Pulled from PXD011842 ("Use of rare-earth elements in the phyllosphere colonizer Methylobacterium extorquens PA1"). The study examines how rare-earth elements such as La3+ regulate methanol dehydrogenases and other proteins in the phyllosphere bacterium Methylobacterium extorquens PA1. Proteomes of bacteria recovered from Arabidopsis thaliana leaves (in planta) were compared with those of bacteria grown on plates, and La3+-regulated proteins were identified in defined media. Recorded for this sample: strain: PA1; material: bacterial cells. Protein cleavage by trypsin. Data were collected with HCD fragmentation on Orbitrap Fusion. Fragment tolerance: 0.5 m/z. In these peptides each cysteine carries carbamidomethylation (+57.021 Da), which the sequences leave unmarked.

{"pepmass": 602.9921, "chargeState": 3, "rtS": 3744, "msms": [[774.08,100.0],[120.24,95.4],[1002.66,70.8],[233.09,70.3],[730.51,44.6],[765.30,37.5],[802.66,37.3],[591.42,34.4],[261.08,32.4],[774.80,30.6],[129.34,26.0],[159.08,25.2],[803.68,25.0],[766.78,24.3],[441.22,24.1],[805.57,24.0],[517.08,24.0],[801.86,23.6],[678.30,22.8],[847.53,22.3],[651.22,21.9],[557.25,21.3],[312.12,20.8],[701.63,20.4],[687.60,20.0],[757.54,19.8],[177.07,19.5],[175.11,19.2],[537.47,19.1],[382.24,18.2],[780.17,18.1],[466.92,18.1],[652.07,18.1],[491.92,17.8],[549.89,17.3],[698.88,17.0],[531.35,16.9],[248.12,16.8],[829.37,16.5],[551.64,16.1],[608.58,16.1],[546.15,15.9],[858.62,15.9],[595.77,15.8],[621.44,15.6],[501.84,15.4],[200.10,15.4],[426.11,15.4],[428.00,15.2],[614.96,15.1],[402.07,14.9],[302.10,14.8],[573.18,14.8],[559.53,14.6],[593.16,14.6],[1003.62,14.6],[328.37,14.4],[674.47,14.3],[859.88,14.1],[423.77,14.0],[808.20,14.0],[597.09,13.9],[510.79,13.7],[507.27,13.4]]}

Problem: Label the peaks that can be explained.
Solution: 774.08 -> y15++, 120.24 -> immonium F, 1002.66 -> y9, 233.09 -> a2, 730.51 -> y14++, 802.66 -> y7, 261.08 -> b2, 803.68 -> y7 isotope, 805.57 -> b8, 847.53 -> y16++, 175.11 -> y1, 531.35 -> y4, 551.64 -> y10++, 501.84 -> y9++, 402.07 -> y7++, 1003.62 -> y9 isotope, 808.20 -> b16-H2O++

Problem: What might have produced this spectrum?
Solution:
- LFSGTEAVAEGLTKVER (prob. 0.99)

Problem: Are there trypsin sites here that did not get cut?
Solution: 1 altogether: after K14.

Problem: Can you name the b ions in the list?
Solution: b2 and b8.

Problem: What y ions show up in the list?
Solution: y1, y4, y7, y9, y10, y14, y15 and y16.

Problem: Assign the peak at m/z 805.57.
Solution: Peak at m/z 805.57, assigned b8: the first 8 residues (LFSGTEAV), charge 1+.